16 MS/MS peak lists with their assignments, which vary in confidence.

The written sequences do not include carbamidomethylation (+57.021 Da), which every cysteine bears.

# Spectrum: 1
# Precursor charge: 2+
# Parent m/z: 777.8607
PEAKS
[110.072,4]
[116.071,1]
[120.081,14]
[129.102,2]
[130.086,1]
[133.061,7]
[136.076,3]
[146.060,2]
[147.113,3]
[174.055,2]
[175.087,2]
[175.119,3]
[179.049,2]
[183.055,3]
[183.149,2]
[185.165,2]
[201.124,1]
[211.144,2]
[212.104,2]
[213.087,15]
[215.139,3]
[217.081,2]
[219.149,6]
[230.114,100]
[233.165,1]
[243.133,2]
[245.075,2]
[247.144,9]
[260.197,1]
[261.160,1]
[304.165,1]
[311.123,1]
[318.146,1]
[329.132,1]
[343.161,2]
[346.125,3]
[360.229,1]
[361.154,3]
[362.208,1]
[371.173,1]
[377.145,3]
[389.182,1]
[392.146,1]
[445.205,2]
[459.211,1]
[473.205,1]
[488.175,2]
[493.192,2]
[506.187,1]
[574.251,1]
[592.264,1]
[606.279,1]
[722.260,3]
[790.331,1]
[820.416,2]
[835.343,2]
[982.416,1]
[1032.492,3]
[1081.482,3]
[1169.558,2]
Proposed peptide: VFITDEFNDLMPN
Chance of being right: 99%
Assignments:
mz,ion
120.081,F immonium
133.061,y1
212.104,y2-18
213.087,y2-17
215.139,internal-IT
217.081,internal-TD
219.149,a2
230.114,y2
233.165,internal-FI-28
245.075,internal-DE
247.144,b2
261.160,internal-FI
343.161,internal-NDL
346.125,internal-TDE
360.229,b3
361.154,y3
362.208,internal-FIT
377.145,internal-FND
392.146,internal-DEF
459.211,internal-ITDE
493.192,internal-TDEF
506.187,internal-DEFN
1081.482,b9

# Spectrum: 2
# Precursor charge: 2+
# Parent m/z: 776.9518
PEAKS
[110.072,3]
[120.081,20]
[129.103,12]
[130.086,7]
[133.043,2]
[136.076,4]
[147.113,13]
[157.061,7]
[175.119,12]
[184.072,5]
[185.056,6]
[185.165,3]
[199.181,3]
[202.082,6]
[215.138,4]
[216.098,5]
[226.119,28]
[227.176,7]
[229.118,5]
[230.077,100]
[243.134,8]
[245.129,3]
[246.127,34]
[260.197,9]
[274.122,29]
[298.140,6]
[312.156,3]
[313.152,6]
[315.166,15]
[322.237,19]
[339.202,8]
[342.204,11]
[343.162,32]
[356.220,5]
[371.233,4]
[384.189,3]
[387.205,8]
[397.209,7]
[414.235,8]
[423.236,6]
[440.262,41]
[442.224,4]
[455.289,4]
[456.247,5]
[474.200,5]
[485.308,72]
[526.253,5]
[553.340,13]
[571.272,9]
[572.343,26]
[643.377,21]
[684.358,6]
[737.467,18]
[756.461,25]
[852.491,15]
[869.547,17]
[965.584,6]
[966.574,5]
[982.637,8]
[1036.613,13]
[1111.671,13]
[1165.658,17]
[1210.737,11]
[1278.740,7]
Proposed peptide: N[Deamidated]NIVELLLASPQIK
Chance of being right: 65%
Close rivals: NN[Deamidated]IVELLLASPQIK, probability 35%
These differ only in where the modification sits.
Assignments under the best match:
mz,ion
129.103,y1-18
130.086,y1-17
147.113,y1
199.181,internal-LL-28
202.082,a2
215.138,internal-EL-28
226.119,internal-PQ
227.176,internal-LL
229.118,internal-VE
230.077,b2
243.134,internal-EL
260.197,y2
313.152,internal-SPQ
315.166,a3
339.202,internal-PQI
342.204,internal-IVE
343.162,b3
356.220,internal-ELL
371.233,y3-17
384.189,internal-ASPQ
455.289,internal-IVEL
456.247,internal-NIVE
485.308,y4
571.272,b5
572.343,y5
643.377,y6
684.358,b6
756.461,y7
869.547,y8
982.637,y9
1111.671,y10
1210.737,y11

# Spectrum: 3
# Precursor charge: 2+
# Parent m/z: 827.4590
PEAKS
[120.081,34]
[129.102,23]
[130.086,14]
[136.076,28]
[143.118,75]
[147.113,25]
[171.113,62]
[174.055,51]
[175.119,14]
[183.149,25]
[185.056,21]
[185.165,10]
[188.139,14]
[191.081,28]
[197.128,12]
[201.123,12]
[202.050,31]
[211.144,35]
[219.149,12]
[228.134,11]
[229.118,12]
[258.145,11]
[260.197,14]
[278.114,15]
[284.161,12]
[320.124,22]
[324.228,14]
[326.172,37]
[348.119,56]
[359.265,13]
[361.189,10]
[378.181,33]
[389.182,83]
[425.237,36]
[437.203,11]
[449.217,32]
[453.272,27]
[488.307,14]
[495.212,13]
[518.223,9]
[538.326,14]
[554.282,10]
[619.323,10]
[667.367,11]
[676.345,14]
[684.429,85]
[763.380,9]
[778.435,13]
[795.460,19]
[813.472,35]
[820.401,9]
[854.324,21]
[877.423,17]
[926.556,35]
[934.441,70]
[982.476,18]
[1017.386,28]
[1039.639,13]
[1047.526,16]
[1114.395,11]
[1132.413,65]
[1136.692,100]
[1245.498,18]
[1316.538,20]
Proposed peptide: AVW[Dioxidation]EPLIEPVEVLK
Chance of being right: 90%
Assignments:
mz,ion
129.102,y1-18
130.086,y1-17
143.118,a2
147.113,y1
171.113,b2
260.197,y2
324.228,internal-PLI
326.172,internal-EPV
359.265,y3
361.189,a3
389.182,b3
425.237,internal-PVEV
453.272,internal-EPLI
488.307,y4
518.223,b4
538.326,internal-PVEVL
684.429,y6
795.460,y7-18
813.472,y7
926.556,y8
1039.639,y9
1136.692,y10

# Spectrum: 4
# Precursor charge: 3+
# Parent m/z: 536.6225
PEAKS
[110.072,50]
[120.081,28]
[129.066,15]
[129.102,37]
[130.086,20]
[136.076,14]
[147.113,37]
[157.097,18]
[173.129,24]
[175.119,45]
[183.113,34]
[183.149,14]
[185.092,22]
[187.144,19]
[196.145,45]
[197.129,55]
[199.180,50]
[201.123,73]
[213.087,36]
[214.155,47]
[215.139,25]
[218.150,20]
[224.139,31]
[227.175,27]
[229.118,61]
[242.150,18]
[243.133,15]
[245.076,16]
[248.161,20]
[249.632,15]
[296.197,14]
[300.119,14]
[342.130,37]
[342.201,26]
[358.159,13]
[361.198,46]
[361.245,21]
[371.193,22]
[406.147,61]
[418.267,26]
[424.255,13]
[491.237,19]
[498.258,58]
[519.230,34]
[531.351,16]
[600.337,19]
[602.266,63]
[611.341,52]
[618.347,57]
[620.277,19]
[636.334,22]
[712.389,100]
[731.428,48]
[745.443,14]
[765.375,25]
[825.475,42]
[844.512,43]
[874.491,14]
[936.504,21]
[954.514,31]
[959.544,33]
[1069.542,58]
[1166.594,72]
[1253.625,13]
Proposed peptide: QLISPDELTLHWR
Chance of being right: 99%
Assignments:
mz,ion
110.072,H immonium
175.119,y1
214.155,a2
224.139,b2-18
242.150,b2
249.632,y3(2+)
300.119,internal-SPD
342.130,internal-PDE
358.159,internal-DEL
361.198,y2
424.255,b4-18
498.258,y3
611.341,y4
636.334,b6-18
712.389,y5
765.375,b7-18
825.475,y6
936.504,y7-18
954.514,y7
1069.542,y8
1166.594,y9
1253.625,y10

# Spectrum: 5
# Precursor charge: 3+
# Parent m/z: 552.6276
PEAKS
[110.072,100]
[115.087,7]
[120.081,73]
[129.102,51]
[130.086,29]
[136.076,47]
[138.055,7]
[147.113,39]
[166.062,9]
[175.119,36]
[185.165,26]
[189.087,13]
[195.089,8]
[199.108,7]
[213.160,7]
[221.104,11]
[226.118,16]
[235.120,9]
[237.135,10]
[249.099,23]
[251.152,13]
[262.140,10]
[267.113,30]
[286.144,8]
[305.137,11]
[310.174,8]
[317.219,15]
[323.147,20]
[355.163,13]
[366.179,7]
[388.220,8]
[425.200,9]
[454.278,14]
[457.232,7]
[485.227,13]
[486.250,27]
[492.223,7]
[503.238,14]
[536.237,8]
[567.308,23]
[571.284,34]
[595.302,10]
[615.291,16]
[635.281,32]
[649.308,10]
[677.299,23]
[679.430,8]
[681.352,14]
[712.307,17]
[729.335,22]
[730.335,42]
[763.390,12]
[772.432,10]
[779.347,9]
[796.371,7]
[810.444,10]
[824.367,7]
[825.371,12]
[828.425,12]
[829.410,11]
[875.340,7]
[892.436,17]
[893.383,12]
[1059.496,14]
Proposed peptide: EHVHLTQNELHGLK via the M+1 peak
Chance of being right: 99%
Assignments:
mz,ion
110.072,H immonium
129.102,y1-18
130.086,y1-17
147.113,y1
249.099,b2-18
267.113,b2
317.219,y3
366.179,b3
454.278,y4
485.227,b4-18
503.238,b4
810.444,y7

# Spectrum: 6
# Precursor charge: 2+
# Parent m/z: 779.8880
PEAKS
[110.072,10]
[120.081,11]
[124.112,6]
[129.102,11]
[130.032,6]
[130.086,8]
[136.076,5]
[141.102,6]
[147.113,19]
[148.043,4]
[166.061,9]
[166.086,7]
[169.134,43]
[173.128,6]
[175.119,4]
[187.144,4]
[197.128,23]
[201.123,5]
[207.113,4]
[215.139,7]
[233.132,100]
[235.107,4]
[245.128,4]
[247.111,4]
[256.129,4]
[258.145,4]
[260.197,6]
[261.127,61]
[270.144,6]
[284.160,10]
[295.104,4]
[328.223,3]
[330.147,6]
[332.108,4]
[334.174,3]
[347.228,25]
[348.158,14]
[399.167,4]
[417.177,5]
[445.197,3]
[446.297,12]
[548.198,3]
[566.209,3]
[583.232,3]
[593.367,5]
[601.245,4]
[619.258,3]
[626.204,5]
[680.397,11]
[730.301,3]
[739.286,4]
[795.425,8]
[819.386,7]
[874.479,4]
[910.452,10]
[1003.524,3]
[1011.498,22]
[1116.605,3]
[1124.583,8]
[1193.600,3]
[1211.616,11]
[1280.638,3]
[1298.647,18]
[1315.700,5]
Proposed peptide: M[Oxidation]LSSLTDDSFVSLK
Chance of being right: 99%
Assignments:
mz,ion
120.081,F immonium
129.102,y1-18
130.086,y1-17
147.113,y1
173.128,internal-LS-28
187.144,internal-LT-28
197.128,b2-64
201.123,internal-LS
207.113,internal-SF-28
215.139,internal-LT
233.132,a2
235.107,internal-SF
260.197,y2
261.127,b2
284.160,b3-64
330.147,b3-18
332.108,internal-TDD
334.174,internal-SFV
347.228,y3
348.158,b3
417.177,b4-18
446.297,y4
593.367,y5
680.397,y6
795.425,y7
910.452,y8
1011.498,y9
1124.583,y10
1193.600,y11-18
1211.616,y11
1280.638,y12-18
1298.647,y12

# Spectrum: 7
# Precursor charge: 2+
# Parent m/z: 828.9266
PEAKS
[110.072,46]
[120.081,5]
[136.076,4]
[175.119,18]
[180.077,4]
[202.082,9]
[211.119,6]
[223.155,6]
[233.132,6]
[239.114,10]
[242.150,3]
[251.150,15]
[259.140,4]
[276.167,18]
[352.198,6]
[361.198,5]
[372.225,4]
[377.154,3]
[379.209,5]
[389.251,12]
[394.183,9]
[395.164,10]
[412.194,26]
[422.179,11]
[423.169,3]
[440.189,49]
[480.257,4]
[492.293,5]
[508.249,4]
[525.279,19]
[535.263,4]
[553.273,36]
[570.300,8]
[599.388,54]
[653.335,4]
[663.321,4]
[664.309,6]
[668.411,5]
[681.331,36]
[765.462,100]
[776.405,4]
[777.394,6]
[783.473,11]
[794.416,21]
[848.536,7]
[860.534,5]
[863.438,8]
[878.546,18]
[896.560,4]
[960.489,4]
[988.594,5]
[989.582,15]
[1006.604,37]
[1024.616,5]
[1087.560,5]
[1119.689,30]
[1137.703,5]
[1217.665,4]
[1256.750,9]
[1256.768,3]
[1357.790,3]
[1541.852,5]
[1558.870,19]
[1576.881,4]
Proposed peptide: SNTHLQLPS[Phospho]PIITR
Chance of being right: 99%
Assignments:
mz,ion
110.072,H immonium
175.119,y1
202.082,b2
211.119,internal-TH-28
223.155,internal-HL-28
239.114,internal-TH
242.150,internal-LQ
251.150,internal-HL
259.140,y2-17
276.167,y2
352.198,internal-THL
372.225,y3-17
379.209,internal-HLQ
389.251,y3
412.194,a4
422.179,b4-18
440.189,b4
480.257,y8-17(2+)
492.293,internal-HLQL
525.279,a5
535.263,b5-18
553.273,b5
599.388,y5
653.335,a6
663.321,b6-18
664.309,b6-17
668.411,y6-98
681.331,b6
765.462,y7-98
776.405,b7-18
777.394,b7-17
794.416,b7
863.438,y7
878.546,y8-98
960.489,b9-98
1006.604,y9-98
1087.560,y9-17
1119.689,y10-98
1217.665,y10
1256.750,y11-98
1357.790,y12-98

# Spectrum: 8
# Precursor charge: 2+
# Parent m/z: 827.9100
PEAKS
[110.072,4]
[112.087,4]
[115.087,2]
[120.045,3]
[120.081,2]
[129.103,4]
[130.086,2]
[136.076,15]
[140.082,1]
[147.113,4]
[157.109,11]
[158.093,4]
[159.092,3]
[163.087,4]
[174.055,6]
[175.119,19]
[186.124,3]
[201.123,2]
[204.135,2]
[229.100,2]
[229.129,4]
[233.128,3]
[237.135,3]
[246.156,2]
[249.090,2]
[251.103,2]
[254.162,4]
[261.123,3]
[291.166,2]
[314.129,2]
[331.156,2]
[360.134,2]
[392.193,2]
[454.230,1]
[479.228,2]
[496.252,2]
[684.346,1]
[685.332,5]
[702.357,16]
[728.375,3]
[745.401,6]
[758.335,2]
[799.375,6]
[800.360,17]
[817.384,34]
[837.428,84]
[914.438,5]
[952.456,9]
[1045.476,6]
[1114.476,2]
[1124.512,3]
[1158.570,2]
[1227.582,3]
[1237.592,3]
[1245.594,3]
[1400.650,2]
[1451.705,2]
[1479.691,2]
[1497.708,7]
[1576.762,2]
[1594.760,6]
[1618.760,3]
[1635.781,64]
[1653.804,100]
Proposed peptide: RPYIGDDPMLSYAR via the M+1 peak
Chance of being right: 95%
Close rivals: RPYLGDDPMLSYAR via the M+1 peak, probability 5%
The sequence fits with Ile and with Leu.
Assignments under the best match:
mz,ion
112.087,R-17 immonium
136.076,Y immonium
157.109,y1-18
158.093,y1-17
175.119,y1
201.123,internal-LS
229.100,internal-PM
229.129,y2-17
233.128,internal-PY-28
237.135,b2-17
246.156,y2
251.103,internal-SY
254.162,b2
261.123,internal-PY
392.193,y3-17
479.228,y4-17
496.252,y4
684.346,b6-18
685.332,b6-17
702.357,b6
799.375,b7-18
800.360,b7-17
817.384,b7
837.428,y7
914.438,b8
952.456,y8
1045.476,b9
1124.512,y10
1158.570,b10
1227.582,b11-18
1237.592,y11
1245.594,b11
1400.650,y12
1451.705,a13
1479.691,b13
1497.708,y13
1653.804,precursor

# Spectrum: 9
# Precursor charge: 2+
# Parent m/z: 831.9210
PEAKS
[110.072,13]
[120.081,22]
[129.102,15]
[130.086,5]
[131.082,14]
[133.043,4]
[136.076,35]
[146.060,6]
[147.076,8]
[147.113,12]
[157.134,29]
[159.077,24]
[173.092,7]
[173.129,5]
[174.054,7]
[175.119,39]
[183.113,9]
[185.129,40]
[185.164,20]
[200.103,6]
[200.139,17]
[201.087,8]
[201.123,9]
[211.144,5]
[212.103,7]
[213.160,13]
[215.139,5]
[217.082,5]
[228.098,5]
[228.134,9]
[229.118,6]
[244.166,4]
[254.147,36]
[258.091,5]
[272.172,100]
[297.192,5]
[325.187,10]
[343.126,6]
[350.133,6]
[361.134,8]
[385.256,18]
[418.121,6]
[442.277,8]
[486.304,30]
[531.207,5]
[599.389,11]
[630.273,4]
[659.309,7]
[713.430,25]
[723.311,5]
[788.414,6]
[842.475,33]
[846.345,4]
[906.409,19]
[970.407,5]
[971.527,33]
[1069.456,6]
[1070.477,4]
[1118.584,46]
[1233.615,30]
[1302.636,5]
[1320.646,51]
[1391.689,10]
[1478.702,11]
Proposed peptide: LASASDFEENITIPR
Chance of being right: 99%
Assignments:
mz,ion
120.081,F immonium
131.082,internal-AS-28
157.134,a2
159.077,internal-AS
175.119,y1
185.129,b2
200.139,internal-NI-28
211.144,internal-IP
215.139,internal-IT
228.134,internal-NI
244.166,a3
254.147,b3-18
272.172,y2
325.187,b4-18
350.133,internal-SDF
361.134,internal-SASD
385.256,y3
486.304,y4
599.389,y5
713.430,y6
842.475,y7
1118.584,y9
1233.615,y10
1302.636,y11-18
1320.646,y11
1478.702,y13

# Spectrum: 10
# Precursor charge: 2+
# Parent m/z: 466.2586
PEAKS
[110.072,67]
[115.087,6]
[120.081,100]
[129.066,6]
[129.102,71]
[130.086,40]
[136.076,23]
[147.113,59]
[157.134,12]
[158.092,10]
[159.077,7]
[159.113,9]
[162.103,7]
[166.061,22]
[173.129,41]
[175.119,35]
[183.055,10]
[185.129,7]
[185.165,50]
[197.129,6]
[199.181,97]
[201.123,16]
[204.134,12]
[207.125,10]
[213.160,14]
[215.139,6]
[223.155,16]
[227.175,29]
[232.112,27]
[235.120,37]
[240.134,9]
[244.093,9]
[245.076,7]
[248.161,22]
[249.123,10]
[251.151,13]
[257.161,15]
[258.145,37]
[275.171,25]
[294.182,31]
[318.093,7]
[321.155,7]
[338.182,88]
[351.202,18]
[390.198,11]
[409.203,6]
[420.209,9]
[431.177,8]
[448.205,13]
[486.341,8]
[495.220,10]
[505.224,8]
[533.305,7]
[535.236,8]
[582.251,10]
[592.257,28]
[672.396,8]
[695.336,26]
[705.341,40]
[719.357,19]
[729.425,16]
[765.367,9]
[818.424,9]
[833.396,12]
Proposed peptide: LLLSDDQK
Chance of being right: 98%
Assignments:
mz,ion
129.102,y1-18
130.086,y1-17
147.113,y1
199.181,a2
227.175,b2
257.161,y2-18
258.145,y2-17
275.171,y2
318.093,internal-SDD
390.198,y3
431.177,internal-LSDD
505.224,y4
592.257,y5
705.341,y6
818.424,y7

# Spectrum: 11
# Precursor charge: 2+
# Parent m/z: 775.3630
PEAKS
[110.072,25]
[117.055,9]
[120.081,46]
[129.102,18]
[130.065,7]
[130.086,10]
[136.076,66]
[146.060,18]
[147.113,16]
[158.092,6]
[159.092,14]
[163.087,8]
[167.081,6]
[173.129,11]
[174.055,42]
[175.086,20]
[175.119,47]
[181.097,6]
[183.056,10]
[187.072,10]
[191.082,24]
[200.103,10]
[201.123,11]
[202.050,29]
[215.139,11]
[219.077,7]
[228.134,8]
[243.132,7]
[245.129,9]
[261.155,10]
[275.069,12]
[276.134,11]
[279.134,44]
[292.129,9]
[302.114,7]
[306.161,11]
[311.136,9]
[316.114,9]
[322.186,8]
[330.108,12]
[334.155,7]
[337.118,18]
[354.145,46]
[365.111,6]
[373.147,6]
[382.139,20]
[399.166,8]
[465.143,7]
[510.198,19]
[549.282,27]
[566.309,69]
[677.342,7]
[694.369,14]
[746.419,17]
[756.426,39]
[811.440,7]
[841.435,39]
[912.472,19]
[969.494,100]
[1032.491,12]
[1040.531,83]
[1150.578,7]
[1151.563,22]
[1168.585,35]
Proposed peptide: W[Dioxidation]YQAGAFQPFFR
Chance of being right: 90%
Assignments:
mz,ion
120.081,F immonium
136.076,Y immonium
158.092,y1-17
159.092,W immonium
175.119,y1
191.082,a1
200.103,internal-QA
245.129,internal-PF
276.134,internal-FQ
292.129,internal-YQ
322.186,y2
354.145,a2
382.139,b2
510.198,b3
549.282,y4-17
566.309,y4
677.342,y5-17
694.369,y5
841.435,y6
912.472,y7
969.494,y8
1040.531,y9
1151.563,y10-17
1168.585,y10

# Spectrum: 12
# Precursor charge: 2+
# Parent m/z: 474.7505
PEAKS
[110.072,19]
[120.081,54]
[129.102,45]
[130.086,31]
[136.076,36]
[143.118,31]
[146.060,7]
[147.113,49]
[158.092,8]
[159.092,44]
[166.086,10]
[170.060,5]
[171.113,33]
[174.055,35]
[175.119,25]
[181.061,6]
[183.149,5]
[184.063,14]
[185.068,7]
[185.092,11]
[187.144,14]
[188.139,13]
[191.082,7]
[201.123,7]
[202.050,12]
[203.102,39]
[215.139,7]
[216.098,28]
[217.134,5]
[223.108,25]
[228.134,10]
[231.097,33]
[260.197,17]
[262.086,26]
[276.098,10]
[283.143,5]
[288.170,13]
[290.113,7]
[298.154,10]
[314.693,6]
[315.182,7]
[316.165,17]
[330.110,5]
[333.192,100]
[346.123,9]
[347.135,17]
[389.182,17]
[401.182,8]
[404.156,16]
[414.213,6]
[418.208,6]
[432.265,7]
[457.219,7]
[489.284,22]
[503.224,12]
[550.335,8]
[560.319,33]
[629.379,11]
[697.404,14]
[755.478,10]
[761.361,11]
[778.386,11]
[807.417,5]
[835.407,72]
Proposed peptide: LGW[Dioxidation]AGVWK
Chance of being right: 90%
Assignments:
mz,ion
129.102,y1-18
130.086,y1-17
143.118,a2
147.113,y1
159.092,W immonium
171.113,b2
228.134,internal-AGV
276.098,internal-GW[Dioxidation]
290.113,internal-W[Dioxidation]A
315.182,y2-18
316.165,y2-17
333.192,y2
347.135,internal-GW[Dioxidation]A
389.182,b3
404.156,internal-GW[Dioxidation]AG
414.213,internal-AGVW
418.208,y7(2+)
432.265,y3
489.284,y4
560.319,y5
761.361,y6-17
778.386,y6
835.407,y7

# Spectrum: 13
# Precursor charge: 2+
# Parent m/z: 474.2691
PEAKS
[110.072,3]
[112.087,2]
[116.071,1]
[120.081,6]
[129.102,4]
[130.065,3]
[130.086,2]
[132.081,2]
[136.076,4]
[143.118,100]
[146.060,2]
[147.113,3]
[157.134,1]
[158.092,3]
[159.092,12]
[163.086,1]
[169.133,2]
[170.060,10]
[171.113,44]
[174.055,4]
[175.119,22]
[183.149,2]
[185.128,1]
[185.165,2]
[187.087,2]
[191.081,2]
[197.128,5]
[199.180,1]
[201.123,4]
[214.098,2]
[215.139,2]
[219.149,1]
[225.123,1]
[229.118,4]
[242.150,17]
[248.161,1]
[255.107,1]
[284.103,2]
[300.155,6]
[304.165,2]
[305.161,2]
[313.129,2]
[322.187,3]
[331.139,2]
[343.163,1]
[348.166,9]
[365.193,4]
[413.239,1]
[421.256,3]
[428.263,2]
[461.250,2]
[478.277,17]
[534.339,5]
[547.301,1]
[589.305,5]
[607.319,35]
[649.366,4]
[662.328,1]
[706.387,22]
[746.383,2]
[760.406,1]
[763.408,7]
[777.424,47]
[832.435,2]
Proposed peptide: GIAVELW[Trp->Kynurenin]R
Chance of being right: 90%
Assignments:
mz,ion
112.087,R-17 immonium
143.118,a2
157.134,internal-IA-28
158.092,y1-17
159.092,W immonium
171.113,b2
175.119,y1
185.128,internal-IA
201.123,internal-VE-28
229.118,internal-VE
242.150,b3
300.155,internal-AVE
304.165,y4(2+)
348.166,y2-17
365.193,y2
413.239,internal-IAVE
461.250,y3-17
478.277,y3
589.305,y4-18
607.319,y4
706.387,y5
760.406,y6-17
777.424,y6

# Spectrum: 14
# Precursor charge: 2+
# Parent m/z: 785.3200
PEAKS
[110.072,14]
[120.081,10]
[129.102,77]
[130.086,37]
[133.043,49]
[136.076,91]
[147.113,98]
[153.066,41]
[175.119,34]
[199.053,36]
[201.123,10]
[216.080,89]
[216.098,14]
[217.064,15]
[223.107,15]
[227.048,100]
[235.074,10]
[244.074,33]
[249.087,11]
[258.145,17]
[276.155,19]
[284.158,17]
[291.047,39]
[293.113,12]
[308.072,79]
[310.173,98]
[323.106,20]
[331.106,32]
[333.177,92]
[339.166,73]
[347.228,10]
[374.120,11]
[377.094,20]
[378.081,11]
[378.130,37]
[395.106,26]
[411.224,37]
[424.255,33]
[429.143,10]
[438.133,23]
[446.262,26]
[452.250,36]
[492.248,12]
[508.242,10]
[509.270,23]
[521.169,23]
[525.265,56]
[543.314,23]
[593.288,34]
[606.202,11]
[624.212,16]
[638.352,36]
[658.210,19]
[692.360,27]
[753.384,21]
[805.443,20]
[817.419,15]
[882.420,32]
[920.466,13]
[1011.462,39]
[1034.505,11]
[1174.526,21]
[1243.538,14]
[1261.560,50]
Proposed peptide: CM[Oxidation]SYEEDINTYK via the M+1 peak
Chance of being right: 99%
Assignments:
mz,ion
129.102,y1-18
130.086,y1-17
133.043,a1
136.076,Y immonium
147.113,y1
244.074,b2-64
308.072,b2
310.173,y2
331.106,b3-64
374.120,internal-EED
377.094,b3-18
395.106,b3
411.224,y3
492.248,internal-INTY
508.242,y4-17
525.265,y4
638.352,y5
753.384,y6
882.420,y7
1011.462,y8
1174.526,y9
1243.538,y10-18
1261.560,y10

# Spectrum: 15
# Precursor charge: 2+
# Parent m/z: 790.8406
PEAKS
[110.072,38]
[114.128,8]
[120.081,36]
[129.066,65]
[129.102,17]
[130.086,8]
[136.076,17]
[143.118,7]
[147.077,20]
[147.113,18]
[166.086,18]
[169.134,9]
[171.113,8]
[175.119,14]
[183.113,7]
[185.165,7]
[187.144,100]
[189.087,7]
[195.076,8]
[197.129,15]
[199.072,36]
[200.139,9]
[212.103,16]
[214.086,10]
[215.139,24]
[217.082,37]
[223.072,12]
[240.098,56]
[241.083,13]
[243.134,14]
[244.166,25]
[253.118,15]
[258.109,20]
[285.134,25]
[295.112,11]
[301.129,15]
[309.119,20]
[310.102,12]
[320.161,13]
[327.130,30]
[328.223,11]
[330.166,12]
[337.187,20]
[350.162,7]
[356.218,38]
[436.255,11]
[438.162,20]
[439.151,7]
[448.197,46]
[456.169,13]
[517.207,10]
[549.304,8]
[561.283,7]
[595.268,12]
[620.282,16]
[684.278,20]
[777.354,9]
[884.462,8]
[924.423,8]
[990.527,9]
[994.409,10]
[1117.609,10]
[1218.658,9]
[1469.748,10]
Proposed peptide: EQSEIFYHFM[Oxidation]SF
Chance of being right: 80%
Assignments:
mz,ion
110.072,H immonium
120.081,F immonium
136.076,Y immonium
166.086,y1
240.098,b2-18
241.083,b2-17
253.118,y2
258.109,b2
327.130,b3-18
330.166,internal-SEI
448.197,internal-FYH
456.169,b4-18
561.283,internal-IFYH
595.268,internal-FYHF
620.282,y5-64
684.278,y5
994.409,y7

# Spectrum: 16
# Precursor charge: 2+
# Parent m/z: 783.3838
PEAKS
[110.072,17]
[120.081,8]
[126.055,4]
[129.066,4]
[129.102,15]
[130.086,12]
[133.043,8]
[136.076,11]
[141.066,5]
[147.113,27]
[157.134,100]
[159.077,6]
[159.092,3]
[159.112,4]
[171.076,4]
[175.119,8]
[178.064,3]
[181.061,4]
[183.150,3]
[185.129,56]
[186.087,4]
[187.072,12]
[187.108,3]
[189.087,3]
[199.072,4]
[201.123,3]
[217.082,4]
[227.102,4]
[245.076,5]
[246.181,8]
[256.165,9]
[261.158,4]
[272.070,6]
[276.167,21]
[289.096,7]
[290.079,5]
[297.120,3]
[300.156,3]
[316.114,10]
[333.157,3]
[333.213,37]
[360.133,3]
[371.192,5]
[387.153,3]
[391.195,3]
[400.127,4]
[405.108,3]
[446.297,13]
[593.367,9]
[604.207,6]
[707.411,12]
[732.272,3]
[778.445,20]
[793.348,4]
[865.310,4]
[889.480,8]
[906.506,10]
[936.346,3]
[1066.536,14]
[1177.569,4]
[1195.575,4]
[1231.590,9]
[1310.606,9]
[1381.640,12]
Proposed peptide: AIAN[Deamidated]ECQANFISVK
Chance of being right: 99%
Assignments:
mz,ion
120.081,F immonium
129.102,y1-18
130.086,y1-17
133.043,C(cam) immonium
147.113,y1
157.134,a2
159.077,internal-AN[Deamidated]-28
159.112,internal-SV-28
185.129,b2
186.087,internal-AN
187.072,internal-AN[Deamidated]
187.108,internal-SV
201.123,internal-IS
217.082,internal-N[Deamidated]E-28
245.076,internal-N[Deamidated]E
246.181,y2
256.165,b3
261.158,internal-FI
272.070,internal-EC-18
289.096,internal-CQ
290.079,internal-EC
300.156,internal-IAN[Deamidated]
316.114,internal-AN[Deamidated]E
333.157,internal-ANF
333.213,y3
360.133,internal-CQA
371.192,b4
405.108,internal-N[Deamidated]EC
446.297,y4
593.367,y5
707.411,y6
778.445,y7
889.480,y8-17
906.506,y8
1066.536,y9
1177.569,y10-18
1195.575,y10
1310.606,y11
1381.640,y12

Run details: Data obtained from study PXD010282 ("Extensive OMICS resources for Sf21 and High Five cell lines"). Species in the dataset: Spodoptera frugiperda and Trichoplusia ni. Enzymatic digestion was performed using trypsin. Multiply charged fragments may be listed at their singly charged m/z, since the data were charge-deconvoluted.